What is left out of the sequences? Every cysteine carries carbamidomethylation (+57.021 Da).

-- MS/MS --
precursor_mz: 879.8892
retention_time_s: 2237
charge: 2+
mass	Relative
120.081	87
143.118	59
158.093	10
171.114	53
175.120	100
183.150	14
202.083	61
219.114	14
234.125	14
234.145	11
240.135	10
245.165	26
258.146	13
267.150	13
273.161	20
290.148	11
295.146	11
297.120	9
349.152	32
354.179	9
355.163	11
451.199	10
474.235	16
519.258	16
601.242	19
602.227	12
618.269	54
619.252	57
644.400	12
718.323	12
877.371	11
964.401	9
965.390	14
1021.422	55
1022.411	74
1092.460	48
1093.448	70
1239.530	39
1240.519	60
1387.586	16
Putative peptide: no confident match
Precursor neutral mass: 1757.764 Da

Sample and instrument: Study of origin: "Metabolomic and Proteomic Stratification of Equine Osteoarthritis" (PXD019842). Organism of origin: Equus caballus. The sample: material: synovial fluid; extract: native (no depletion). Digestion was done with trypsin. MS instrument: Q Exactive.